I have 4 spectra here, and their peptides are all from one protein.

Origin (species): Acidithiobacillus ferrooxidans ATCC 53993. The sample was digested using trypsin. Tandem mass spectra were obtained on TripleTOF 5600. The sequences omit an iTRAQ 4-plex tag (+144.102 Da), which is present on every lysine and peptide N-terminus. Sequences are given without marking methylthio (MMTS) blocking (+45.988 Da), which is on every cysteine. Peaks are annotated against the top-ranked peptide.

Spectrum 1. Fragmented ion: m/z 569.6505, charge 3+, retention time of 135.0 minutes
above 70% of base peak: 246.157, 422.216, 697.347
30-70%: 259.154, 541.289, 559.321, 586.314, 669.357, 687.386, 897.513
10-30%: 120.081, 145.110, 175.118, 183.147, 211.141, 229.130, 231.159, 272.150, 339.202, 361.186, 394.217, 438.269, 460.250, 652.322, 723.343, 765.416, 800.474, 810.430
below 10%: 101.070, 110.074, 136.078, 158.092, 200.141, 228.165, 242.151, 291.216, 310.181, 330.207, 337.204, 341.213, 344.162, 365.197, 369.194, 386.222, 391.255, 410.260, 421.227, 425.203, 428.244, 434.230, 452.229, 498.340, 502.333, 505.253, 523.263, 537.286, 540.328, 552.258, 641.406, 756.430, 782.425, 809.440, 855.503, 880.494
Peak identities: b(4) = 697.347 | y(2) = 246.157 | b(2) = 422.216 | y(8) = 897.513 | b(1) = 259.154 | y(6) = 687.386 | y(6)-H2O = 669.357 | a(3) = 541.289 | y(5) = 559.321 | b(5) = 810.430 | int QIP = 339.202 | a(2) = 394.217 | y(1) = 175.118 | y(7) = 800.474 | y(4) = 460.250 | F immonium = 120.081 | cleaved tag = 145.110 | y(2)-NH3 = 229.130 | y(3) = 361.186 | int PLQV = 438.269 | a(1) = 231.159 | y(3)-NH3 = 344.162 | y(1)-NH3 = 158.092 | int QI = 242.151 | Q immonium = 101.070 | y(8)-NH3 = 880.494 | Y immonium = 136.078 | b(3)-NH3 = 552.258
Hits:
  NYFQIPLQVVDAR, probability 99%

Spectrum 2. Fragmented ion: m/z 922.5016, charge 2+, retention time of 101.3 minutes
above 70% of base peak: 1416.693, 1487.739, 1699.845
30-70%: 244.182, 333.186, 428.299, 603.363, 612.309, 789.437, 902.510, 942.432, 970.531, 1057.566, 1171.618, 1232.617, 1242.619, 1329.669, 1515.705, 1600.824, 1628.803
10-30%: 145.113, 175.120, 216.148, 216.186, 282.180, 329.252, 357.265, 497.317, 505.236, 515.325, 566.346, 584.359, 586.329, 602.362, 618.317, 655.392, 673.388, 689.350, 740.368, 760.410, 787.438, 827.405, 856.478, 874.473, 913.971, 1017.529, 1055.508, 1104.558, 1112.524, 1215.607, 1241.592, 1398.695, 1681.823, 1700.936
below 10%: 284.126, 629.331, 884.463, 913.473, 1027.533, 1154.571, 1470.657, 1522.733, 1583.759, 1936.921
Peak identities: y(15) = 1416.693 | y(16) = 1487.739 | y(17) = 1600.824 | y(10) = 970.531 | y(14) = 1329.669 | y(13) = 1242.619 | b(3) = 428.299 | y(12) = 1171.618 | y(3) = 333.186 | b(1) = 244.182 | y(11) = 1057.566 | b(4) = 515.325 | b(8) = 874.473 | a(1) = 216.186 | b(4)-H2O = 497.317 | y(5) = 505.236 | b(2) = 357.265 | b(6)-H2O = 655.392 | b(5)-H2O = 584.359 | b(7) = 787.438 | y(15)-H2O = 1398.695 | y(7) = 689.350 | b(6) = 673.388 | y(6) = 618.317 | b(8)-H2O = 856.478 | b(5) = 602.362 | y(1) = 175.120 | int PLA = 282.180 | y(12)-NH3 = 1154.571
Hits:
  VLASSANSPLAAIGDSAR, probability 99%

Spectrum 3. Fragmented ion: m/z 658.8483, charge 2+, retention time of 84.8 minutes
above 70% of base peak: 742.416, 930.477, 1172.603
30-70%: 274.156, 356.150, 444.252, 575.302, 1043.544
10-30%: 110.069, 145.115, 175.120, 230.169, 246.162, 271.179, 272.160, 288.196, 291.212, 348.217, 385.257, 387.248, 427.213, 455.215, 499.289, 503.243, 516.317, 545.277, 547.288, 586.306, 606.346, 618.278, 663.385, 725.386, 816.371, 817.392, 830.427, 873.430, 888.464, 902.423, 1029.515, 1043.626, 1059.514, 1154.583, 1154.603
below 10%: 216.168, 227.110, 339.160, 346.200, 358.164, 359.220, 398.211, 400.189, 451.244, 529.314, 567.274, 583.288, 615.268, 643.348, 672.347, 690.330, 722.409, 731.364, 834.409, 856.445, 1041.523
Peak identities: y(8) = 930.477 | y(6) = 742.416 | y(9) = 1043.544 | b(4) = 575.302 | b(1) = 274.156 | b(3) = 444.252 | int PEE = 356.150 | a(1) = 246.162 | y(1) = 175.120 | int PEEV = 455.215 | y(2)-NH3 = 271.179 | y(4) = 516.317 | b(8) = 1029.515 | y(4)-NH3 = 499.289 | y(6)-NH3 = 725.386 | b(5) = 672.347 | int EEV = 358.164 | y(7)-NH3 = 856.445
Hits:
  ELGMPEEVIR, probability 99%

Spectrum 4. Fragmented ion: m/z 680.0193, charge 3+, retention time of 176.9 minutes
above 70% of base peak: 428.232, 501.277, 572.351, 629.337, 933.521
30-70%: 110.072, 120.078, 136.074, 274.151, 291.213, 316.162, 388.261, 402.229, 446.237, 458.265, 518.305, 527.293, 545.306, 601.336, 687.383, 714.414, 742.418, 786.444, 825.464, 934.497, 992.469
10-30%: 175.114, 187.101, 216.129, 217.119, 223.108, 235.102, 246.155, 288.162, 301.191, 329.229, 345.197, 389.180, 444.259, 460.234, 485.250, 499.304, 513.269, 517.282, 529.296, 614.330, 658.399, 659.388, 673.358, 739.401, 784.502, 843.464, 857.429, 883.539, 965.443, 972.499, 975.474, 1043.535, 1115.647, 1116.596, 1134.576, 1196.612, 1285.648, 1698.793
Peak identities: y(8) = 933.521 | b(5) = 629.337 | b(4) = 501.277 | y(5) = 572.351 | y(7) = 786.444 | y(6) = 687.383 | b(7)-H2O = 825.464 | b(6) = 742.418 | F immonium = 120.078 | b(8) = 992.469 | b(2) = 329.229 | b(7) = 843.464
Hits:
  AIGDQLTCIFVDNGLLR, probability 99%

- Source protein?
  GMP synthase [glutamine-hydrolyzing] (guaA, A0A2W1KGP0).

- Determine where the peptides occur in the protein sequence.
  VLASSANSPLAAIGDSAR (146-163), AIGDQLTCIFVDNGLLR (240-256), NYFQIPLQVVDAR (269-281), ELGMPEEVIR (379-388).

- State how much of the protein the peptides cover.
  Coverage: 58 of 514 residues, 11%.